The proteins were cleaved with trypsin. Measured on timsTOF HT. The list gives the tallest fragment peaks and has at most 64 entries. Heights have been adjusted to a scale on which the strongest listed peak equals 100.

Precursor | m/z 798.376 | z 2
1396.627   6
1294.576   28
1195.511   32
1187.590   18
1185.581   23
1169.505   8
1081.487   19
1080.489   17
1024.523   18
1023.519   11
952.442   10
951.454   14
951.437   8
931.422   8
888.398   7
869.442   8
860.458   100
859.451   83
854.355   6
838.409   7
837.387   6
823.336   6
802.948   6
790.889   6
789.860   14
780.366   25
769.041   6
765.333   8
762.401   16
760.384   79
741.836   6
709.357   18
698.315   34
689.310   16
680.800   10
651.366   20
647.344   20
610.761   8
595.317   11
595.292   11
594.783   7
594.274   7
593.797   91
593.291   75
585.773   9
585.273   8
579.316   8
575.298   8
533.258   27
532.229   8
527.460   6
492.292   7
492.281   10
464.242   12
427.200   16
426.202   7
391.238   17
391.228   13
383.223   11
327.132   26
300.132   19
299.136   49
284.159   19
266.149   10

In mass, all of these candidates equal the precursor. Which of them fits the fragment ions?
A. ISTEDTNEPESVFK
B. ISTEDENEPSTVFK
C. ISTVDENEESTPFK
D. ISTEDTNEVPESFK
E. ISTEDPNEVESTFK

(C)
Matched ions (b and y): 3 for A, 3 for B, 11 for C, 3 for D and 3 for E.

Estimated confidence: secure, 99%
Peak assignments:
- b3-H2O, 284.159
- b4-H2O, 383.223
- y3, 391.238
- y4, 492.281
- y9-NH3++, 532.229
- y5, 579.316
- y12-H2O++, 689.310
- y12++, 698.315
- y13++, 741.836
- precursor-NH3++, 789.860
- y7, 837.387
- b8, 888.398
- y8, 951.437
- y8 13C, 952.442
- y9, 1080.489
- y9 13C, 1081.487
- y10, 1195.511
- y11, 1294.576